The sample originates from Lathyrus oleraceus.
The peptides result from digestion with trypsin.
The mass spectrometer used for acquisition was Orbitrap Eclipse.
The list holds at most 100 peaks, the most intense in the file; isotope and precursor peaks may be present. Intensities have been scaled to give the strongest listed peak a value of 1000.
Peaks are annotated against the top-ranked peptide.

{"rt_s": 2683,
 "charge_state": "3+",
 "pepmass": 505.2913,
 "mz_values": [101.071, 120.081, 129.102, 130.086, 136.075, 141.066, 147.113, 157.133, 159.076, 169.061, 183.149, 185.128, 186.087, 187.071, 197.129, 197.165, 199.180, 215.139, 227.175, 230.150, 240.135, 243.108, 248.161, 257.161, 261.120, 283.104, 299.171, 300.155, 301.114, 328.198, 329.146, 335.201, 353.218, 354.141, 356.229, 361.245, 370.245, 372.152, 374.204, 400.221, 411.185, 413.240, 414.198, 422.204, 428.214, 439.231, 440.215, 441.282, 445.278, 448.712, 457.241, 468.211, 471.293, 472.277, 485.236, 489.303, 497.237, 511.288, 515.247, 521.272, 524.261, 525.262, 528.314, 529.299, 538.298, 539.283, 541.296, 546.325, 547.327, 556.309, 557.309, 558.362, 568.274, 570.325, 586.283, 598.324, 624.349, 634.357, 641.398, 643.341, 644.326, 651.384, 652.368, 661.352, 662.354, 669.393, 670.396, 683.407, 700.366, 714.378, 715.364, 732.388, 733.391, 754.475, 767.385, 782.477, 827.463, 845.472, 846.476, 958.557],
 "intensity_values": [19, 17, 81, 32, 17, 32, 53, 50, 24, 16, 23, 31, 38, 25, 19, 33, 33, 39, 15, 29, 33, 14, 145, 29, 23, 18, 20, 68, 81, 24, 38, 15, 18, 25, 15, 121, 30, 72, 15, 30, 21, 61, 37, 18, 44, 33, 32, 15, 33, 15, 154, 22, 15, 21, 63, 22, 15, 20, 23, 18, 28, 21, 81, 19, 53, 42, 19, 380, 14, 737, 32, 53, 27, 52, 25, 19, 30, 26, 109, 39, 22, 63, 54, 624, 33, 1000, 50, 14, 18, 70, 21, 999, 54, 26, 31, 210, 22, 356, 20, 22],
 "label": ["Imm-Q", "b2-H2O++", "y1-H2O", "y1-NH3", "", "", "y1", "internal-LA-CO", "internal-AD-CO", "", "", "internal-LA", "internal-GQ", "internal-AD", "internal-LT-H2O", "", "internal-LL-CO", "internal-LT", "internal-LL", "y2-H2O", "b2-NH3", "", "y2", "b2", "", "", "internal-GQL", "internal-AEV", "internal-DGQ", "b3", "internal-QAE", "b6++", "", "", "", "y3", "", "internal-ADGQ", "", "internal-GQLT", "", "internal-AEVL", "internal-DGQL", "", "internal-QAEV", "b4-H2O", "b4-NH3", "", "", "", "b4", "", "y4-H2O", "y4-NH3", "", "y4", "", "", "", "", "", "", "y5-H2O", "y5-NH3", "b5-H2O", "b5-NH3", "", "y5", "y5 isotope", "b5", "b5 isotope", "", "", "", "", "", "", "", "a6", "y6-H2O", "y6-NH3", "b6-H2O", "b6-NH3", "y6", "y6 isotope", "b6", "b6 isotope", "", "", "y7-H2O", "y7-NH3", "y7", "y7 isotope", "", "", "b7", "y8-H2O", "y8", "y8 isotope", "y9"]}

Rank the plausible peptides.
1) KQAEVLLADGQLTK 99%

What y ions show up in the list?
y1, y2, y3, y4, y5, y6, y7, y8 and y9.

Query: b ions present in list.
b2, b3, b4, b5, b6 and b7.

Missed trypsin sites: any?
1; cleavage was missed after K1.